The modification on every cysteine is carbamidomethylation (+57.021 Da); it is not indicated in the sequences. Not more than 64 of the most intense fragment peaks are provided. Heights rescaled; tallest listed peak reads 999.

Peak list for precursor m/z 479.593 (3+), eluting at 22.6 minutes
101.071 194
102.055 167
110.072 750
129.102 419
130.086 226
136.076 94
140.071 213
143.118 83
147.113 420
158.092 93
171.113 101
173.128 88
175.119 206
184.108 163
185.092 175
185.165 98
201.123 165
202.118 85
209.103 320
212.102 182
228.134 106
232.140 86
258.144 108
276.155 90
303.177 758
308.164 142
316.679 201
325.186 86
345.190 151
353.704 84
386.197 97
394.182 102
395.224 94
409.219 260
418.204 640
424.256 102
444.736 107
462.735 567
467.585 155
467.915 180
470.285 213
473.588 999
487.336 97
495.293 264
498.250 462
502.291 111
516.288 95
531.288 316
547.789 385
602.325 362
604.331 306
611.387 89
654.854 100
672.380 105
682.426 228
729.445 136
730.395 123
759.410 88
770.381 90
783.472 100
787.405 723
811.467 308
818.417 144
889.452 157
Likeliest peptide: QTLVAHGQALDAGR
Reliability: 0.99
Formula: C60H101N21O20
Calculated monoisotopic mass: 1435.7532 Da
Organism: Homo sapiens
Precursor neutral mass: 1435.757 Da
What each peak is: 175.119 y1, 232.140 y2, 303.177 y3, 418.204 y4, 531.288 y5, 602.325 y6, 787.405 y8, 462.735 y9++, 498.250 y10++, 547.789 y11++, 604.331 y12++, 654.854 y13++, 158.092 y1-NH3, 770.381 y8-NH3, 212.102 b2-H2O, 325.186 b3-H2O, 424.256 b4-H2O, 495.293 b5-H2O, 316.679 b6-H2O++, 345.190 b7-H2O++, 818.417 b8-NH3, 409.219 b8-H2O++, 889.452 b9-NH3, 444.736 b9-H2O++, 101.071 a1, 202.118 a2, 473.588 precursor-H2O+++, 143.118 int VA-CO, 171.113 int VA, 209.103 int AH, 394.182 int AHGQ, 110.072 immonium H

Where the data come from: The sample material stems from Homo sapiens. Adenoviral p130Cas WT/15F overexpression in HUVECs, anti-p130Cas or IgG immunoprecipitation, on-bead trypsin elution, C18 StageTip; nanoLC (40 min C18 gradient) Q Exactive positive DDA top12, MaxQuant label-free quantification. Conditions of this sample: strain: HUVEC; material: endothelial cell lysate immunoprecipitate; treatment: VEGF; time: 60 min; method: nanoLC-MS/MS Q Exactive, label-free DDA. The fragmentation method was HCD.